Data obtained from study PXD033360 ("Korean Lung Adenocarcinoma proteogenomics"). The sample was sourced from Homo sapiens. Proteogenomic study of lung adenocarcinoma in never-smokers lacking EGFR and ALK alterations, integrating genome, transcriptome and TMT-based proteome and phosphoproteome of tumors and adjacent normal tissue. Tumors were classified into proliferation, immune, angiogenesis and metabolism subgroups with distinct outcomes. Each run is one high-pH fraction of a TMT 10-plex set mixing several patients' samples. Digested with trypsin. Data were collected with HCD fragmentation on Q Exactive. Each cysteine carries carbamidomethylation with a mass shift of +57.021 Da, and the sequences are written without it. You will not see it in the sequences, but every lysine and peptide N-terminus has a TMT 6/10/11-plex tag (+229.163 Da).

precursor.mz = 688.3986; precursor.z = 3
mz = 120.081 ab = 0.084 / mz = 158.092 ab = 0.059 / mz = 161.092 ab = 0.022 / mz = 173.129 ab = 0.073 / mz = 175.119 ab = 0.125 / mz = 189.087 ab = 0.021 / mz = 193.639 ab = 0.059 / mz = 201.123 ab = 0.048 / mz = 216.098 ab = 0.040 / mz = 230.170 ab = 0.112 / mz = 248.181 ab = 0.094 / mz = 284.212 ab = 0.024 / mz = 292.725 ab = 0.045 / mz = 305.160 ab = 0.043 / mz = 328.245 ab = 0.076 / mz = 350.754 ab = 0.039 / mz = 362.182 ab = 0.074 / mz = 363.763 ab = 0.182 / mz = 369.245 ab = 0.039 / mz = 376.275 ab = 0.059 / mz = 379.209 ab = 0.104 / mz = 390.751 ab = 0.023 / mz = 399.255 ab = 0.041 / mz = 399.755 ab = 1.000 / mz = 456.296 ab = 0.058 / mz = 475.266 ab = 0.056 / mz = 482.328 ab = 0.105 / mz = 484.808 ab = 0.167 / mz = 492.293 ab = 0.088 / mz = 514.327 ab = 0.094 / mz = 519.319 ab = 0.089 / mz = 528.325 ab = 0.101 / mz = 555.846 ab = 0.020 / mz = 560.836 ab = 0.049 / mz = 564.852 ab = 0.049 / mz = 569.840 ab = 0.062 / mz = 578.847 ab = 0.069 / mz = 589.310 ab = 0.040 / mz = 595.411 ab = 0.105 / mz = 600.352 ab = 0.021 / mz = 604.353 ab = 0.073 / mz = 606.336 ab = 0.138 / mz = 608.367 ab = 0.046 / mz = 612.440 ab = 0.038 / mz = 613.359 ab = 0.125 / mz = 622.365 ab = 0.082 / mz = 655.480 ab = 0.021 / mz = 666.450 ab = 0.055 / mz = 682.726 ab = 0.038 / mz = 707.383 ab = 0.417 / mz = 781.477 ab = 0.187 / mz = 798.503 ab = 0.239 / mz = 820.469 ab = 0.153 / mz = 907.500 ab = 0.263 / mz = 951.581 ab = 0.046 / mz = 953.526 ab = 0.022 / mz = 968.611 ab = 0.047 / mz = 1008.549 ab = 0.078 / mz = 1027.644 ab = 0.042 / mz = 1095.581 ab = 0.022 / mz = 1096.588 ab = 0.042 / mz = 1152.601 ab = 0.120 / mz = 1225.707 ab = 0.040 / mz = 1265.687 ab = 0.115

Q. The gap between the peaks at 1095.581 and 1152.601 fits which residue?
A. A difference of 57.020 is observed; it matches glycine (G), residue mass 57.021.

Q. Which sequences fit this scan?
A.
1. RLIADLGSTSITNLGFR: 99%

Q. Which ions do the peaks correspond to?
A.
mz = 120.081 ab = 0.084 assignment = imm. F / mz = 158.092 ab = 0.059 assignment = y1-NH3 / mz = 161.092 ab = 0.022 assignment = internal-ST-CO / mz = 173.129 ab = 0.073 assignment = internal-SI-CO / mz = 175.119 ab = 0.125 assignment = y1 / mz = 189.087 ab = 0.021 assignment = internal-ST / mz = 193.639 ab = 0.059 assignment = b1++ / mz = 201.123 ab = 0.048 assignment = internal-SI / mz = 216.098 ab = 0.040 assignment = internal-TN / mz = 230.170 ab = 0.112 assignment = tag ion / mz = 248.181 ab = 0.094 assignment = n/a / mz = 284.212 ab = 0.024 assignment = n/a / mz = 292.725 ab = 0.045 assignment = n/a / mz = 305.160 ab = 0.043 assignment = y2-NH3 / mz = 328.245 ab = 0.076 assignment = n/a / mz = 350.754 ab = 0.039 assignment = n/a / mz = 362.182 ab = 0.074 assignment = y3-NH3 / mz = 363.763 ab = 0.182 assignment = n/a / mz = 369.245 ab = 0.039 assignment = n/a / mz = 376.275 ab = 0.059 assignment = n/a / mz = 379.209 ab = 0.104 assignment = y3 / mz = 390.751 ab = 0.023 assignment = b5-H2O++ / mz = 399.255 ab = 0.041 assignment = n/a / mz = 399.755 ab = 1.000 assignment = b5++ / mz = 456.296 ab = 0.058 assignment = b6++ / mz = 475.266 ab = 0.056 assignment = y4-NH3 / mz = 482.328 ab = 0.105 assignment = b2-NH3 / mz = 484.808 ab = 0.167 assignment = b7++ / mz = 492.293 ab = 0.088 assignment = y4 / mz = 514.327 ab = 0.094 assignment = n/a / mz = 519.319 ab = 0.089 assignment = b8-H2O++ / mz = 528.325 ab = 0.101 assignment = b8++ / mz = 555.846 ab = 0.020 assignment = n/a / mz = 560.836 ab = 0.049 assignment = n/a / mz = 564.852 ab = 0.049 assignment = n/a / mz = 569.840 ab = 0.062 assignment = b9-H2O++ / mz = 578.847 ab = 0.069 assignment = b9++ / mz = 589.310 ab = 0.040 assignment = y5-NH3 / mz = 595.411 ab = 0.105 assignment = b3-NH3 / mz = 600.352 ab = 0.021 assignment = n/a / mz = 604.353 ab = 0.073 assignment = n/a / mz = 606.336 ab = 0.138 assignment = y5 / mz = 608.367 ab = 0.046 assignment = n/a / mz = 612.440 ab = 0.038 assignment = b3 / mz = 613.359 ab = 0.125 assignment = b10-H2O++ / mz = 622.365 ab = 0.082 assignment = b10++ / mz = 655.480 ab = 0.021 assignment = n/a / mz = 666.450 ab = 0.055 assignment = b4-NH3 / mz = 682.726 ab = 0.038 assignment = p-NH3+++ / mz = 707.383 ab = 0.417 assignment = y6 / mz = 781.477 ab = 0.187 assignment = b5-NH3 / mz = 798.503 ab = 0.239 assignment = b5 / mz = 820.469 ab = 0.153 assignment = y7 / mz = 907.500 ab = 0.263 assignment = y8 / mz = 951.581 ab = 0.046 assignment = b7-NH3 / mz = 953.526 ab = 0.022 assignment = n/a / mz = 968.611 ab = 0.047 assignment = b7 / mz = 1008.549 ab = 0.078 assignment = y9 / mz = 1027.644 ab = 0.042 assignment = n/a / mz = 1095.581 ab = 0.022 assignment = y10 / mz = 1096.588 ab = 0.042 assignment = n/a / mz = 1152.601 ab = 0.120 assignment = y11 / mz = 1225.707 ab = 0.040 assignment = b10-H2O / mz = 1265.687 ab = 0.115 assignment = y12

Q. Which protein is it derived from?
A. Protein FAM3C (FAM3C, Q92520), residues 163 to 179.